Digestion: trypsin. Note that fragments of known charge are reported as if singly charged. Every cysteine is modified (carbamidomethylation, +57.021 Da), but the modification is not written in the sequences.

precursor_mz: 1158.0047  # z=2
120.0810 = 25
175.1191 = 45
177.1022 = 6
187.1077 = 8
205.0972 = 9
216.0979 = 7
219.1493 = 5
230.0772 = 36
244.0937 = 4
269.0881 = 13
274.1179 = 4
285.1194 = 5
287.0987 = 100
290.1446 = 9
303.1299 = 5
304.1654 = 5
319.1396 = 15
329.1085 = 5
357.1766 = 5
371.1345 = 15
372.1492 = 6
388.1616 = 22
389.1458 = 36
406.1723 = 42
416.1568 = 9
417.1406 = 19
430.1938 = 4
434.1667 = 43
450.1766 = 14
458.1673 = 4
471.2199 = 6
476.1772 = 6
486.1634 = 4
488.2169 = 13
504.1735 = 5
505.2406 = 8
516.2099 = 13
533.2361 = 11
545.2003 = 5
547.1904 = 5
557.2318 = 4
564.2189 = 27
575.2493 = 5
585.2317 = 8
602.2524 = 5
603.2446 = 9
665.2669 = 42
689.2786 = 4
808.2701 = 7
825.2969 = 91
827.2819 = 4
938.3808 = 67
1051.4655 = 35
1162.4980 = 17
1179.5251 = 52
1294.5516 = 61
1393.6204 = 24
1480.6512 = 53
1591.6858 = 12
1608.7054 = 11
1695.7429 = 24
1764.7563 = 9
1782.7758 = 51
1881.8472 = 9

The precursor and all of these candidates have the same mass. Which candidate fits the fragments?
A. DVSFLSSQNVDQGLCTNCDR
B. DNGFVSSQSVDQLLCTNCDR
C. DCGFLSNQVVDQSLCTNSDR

Option B: DNGFVSSQSVDQLLCTNCDR. How many b and y ions match? 7 for A, 20 for B and 4 for C.

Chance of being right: 0.98
Marked peaks: [(287.0987, "b3"), (825.2969, "y6"), (938.3808, "y7"), (1294.5516, "y10"), (1480.6512, "y12"), (1179.5251, "y9"), (1782.7758, "y15"), (175.1191, "y1"), (434.1667, "b4"), (406.1723, "a4"), (665.2669, "y5"), (230.0772, "b2"), (1051.4655, "y8"), (564.2189, "y4"), (120.0810, "Imm-F"), (1695.7429, "y14"), (1393.6204, "y11"), (417.1406, "b4-NH3"), (1162.4980, "y9-NH3"), (319.1396, "internal NGF"), (450.1766, "y3"), (269.0881, "b3-H2O"), (516.2099, "b5-NH3"), (1591.6858, "y13-NH3"), (1608.7054, "y13"), (533.2361, "b5"), (1764.7563, "y15-H2O"), (1881.8472, "y16"), (290.1446, "y2"), (603.2446, "b6-NH3"), (416.1568, "b4-H2O"), (205.0972, "internal GF"), (505.2406, "a5"), (187.1077, "internal VS"), (216.0979, "internal SQ"), (808.2701, "y6-NH3"), (177.1022, "internal GF-CO"), (285.1194, "internal SSQ-H2O"), (303.1299, "internal SSQ"), (547.1904, "y4-NH3"), (357.1766, "internal DQL"), (602.2524, "b6-H2O"), (304.1654, "internal GFV"), (430.1938, "internal QSVD"), (244.0937, "internal DQ")]